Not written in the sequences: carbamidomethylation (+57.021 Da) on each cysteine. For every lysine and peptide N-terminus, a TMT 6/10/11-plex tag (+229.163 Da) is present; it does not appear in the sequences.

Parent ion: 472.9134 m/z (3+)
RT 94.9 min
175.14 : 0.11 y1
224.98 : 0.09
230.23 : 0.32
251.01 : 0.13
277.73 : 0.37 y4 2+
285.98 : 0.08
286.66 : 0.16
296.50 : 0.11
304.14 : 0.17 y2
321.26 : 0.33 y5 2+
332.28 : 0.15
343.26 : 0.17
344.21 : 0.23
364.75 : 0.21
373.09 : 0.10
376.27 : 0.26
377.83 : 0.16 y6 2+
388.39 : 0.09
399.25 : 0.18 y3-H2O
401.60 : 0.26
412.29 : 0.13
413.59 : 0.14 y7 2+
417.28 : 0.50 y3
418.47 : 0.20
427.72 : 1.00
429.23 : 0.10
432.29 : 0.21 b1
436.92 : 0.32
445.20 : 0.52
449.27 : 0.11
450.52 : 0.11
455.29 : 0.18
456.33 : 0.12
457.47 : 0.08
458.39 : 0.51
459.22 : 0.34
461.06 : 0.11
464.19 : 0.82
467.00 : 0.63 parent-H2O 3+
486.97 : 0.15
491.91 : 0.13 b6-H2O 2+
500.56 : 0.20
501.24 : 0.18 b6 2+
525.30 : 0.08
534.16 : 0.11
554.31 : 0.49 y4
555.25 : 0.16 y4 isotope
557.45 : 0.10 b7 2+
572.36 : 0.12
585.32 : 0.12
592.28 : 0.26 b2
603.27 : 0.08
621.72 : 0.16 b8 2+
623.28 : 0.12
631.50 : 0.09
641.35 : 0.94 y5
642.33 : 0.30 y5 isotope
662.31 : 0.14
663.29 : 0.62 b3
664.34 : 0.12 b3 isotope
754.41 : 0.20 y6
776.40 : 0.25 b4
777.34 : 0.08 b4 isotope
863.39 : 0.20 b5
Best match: W(+15.99)CALSHLER, fairly high
Chemical formula: C59[13C]4H98N17[15N]O17S; Theoretical neutral mass: 1415.7183 Da; Precursor mass error: +0.1 ppm; Explained intensity: 46%; Backbone bonds with an ion: 8 of 8; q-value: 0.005; Stretches of unproven order: none

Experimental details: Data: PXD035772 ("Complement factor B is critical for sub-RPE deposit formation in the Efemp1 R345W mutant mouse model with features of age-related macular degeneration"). Biological source: Mus musculus. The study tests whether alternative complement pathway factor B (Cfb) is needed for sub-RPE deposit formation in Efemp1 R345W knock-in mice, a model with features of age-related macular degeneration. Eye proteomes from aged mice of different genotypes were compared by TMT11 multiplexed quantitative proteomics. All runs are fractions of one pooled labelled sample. Digestion was done with trypsin. Peptides were fragmented with CID and the spectra were recorded on Orbitrap Fusion Lumos. MS2 resolution: low (0.5 m/z tolerance).